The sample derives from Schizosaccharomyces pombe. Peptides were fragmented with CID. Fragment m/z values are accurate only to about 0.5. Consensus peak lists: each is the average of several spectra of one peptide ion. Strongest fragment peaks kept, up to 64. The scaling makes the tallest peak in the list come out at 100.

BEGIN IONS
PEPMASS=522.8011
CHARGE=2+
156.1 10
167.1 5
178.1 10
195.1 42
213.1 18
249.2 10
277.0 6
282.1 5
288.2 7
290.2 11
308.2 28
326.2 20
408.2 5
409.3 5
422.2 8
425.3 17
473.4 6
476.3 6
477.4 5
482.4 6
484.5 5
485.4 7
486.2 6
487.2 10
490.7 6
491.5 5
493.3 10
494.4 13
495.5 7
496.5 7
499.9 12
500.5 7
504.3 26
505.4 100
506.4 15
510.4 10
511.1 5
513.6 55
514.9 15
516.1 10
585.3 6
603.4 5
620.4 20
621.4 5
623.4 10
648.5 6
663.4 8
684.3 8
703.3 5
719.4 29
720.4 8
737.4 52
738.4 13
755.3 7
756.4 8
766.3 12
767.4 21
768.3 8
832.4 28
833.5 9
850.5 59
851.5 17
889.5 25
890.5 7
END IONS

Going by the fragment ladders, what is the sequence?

A precursor at m/z 522.8011 with charge 2+ means a neutral mass of 1043.588 Da.

y series | from C-terminus | start H2O + H+ (19.018):
y1 156.1: +137.1 = H
y2 213.1: +57.0 = G
y3 326.2: +113.1 = L/I
y4 425.3: +99.1 = V
y6 623.4: +198.1 = a gap that may be P + T, or V + V (this step gives no order)
y7 737.4: +114.0 = N
y8 850.5: +113.1 = L/I
Remaining mass between the last y ion and MH+: 194.1 = a gap that may be G + H, or P + P (this step gives no order)

For the b series, read from the N-terminus and start from a proton (1.007):
b2 195.1: +194.1 = a gap that may be G + H, or P + P (this step gives no order)
b3 308.2: +113.1 = L/I
b4 422.2: +114.0 = N
b6 620.4: +198.2 = a gap that may be P + T, or V + V (this step gives no order)
b7 719.4: +99.0 = V
b8 832.4: +113.0 = L/I
b9 889.5: +57.1 = G
Gap from the last b ion to MH+ - H2O: 137.1 = H

The steps fix (194.1 Da)LN(198.2 Da)VLGH, where a mass stands for residues that they leave open. Mass does not tell L from I, so L stands for either.

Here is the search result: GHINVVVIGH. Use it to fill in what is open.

GH weighs 194.080, for the gap of 194.1.
VV weighs 198.137, for the gap of 198.2.
Calculated mass 1043.588 Da; observed 1043.588 Da.

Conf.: secure
Peak identities: y1 156.1 | a2 167.1 | b2 195.1 | y2 213.1 | b3-H2O 290.2 | b3 308.2 | y3 326.2 | b4 422.2 | y4 425.3 | a5 493.3 | y9²⁺ 494.4 | b5-NH3 504.3 | precursor-H2O²⁺ 513.6 | b6-NH3 603.4 | b6 620.4 | b6+i 621.4 | y6 623.4 | b7 719.4 | y7 737.4 | y7+i 738.4 | b8 832.4 | y8 850.5 | y8+i 851.5 | b9 889.5 | b9+i 890.5